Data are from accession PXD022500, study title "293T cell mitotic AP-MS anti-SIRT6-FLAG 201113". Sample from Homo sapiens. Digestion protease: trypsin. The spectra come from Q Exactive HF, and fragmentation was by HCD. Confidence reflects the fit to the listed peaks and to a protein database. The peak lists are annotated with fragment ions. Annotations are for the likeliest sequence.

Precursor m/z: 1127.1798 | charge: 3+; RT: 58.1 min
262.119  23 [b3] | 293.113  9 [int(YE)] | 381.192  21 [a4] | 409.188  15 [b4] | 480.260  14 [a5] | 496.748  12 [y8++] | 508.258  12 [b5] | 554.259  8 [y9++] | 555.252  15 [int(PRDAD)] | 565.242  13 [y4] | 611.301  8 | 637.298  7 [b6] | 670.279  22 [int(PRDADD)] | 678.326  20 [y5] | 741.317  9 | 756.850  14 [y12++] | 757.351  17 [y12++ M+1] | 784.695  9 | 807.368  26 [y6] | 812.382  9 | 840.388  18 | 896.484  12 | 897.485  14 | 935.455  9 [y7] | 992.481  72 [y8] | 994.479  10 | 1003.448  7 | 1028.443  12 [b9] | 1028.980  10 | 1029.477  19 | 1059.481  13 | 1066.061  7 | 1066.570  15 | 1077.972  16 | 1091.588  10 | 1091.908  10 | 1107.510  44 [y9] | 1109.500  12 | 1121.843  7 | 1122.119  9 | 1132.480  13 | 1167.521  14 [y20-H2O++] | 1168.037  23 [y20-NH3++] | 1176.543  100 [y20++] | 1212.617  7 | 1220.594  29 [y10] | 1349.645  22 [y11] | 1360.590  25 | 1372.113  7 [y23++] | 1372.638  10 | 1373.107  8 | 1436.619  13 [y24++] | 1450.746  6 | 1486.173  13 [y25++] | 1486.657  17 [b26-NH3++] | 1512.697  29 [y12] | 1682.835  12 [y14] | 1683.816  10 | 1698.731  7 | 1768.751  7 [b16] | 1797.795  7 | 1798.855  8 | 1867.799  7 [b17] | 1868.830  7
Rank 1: GFGFVEFEDPRDADDAVYELDGKELC[Propionamide]SER
Posterior probability: 70%
Alternatives: n/a